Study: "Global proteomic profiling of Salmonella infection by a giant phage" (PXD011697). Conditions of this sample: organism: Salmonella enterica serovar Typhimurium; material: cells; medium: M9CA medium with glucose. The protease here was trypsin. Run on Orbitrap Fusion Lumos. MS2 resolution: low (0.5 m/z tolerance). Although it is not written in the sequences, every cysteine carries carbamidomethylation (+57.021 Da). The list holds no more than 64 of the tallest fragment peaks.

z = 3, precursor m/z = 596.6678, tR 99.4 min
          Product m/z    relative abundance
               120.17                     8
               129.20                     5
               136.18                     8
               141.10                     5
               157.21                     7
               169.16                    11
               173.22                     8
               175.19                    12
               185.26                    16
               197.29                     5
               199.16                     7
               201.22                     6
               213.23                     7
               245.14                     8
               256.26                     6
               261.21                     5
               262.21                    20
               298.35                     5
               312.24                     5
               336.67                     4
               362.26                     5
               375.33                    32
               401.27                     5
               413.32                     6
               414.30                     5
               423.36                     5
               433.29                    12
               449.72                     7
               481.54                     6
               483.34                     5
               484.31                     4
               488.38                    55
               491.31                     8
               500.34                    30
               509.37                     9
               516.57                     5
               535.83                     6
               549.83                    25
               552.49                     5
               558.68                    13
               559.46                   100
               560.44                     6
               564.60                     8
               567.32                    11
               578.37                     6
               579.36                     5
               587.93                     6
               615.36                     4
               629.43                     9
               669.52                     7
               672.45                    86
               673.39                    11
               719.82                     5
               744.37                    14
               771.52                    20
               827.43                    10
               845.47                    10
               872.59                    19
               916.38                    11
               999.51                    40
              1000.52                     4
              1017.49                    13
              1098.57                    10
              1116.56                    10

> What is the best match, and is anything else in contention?
APYTPVDTATVLALLSR
Conf.: 99%
Not ruled out: none

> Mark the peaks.
136.18 Imm-Y | 141.10 a2 | 157.21 y1-H2O | 169.16 b2 | 175.19 y1 | 245.14 y2-NH3 | 262.21 y2 | 375.33 y3 | 423.36 b8++ | 433.29 b4 | 488.38 y4 | 500.34 b10-H2O++ | 509.37 b10++ | 549.83 b11-H2O++ | 558.68 b11++ | 559.46 y5 | 560.44 y5 iso1 | 615.36 b12++ | 629.43 b6 | 669.52 y13-H2O++ | 672.45 y6 | 673.39 y6 iso1 | 744.37 b7 | 771.52 y7 | 827.43 b8-H2O | 845.47 b8 | 872.59 y8 | 916.38 b9 | 999.51 b10-H2O | 1000.52 b10-H2O iso1 | 1017.49 b10 | 1098.57 b11-H2O | 1116.56 b11

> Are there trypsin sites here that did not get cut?
No missed cleavages.

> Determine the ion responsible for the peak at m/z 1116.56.
You are looking at b11 at m/z 1116.56, which corresponds to the first 11 residues (APYTPVDTATV), charge 1+.

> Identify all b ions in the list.
b2, b4, b6, b7, b8, b9, b10, b11 and b12.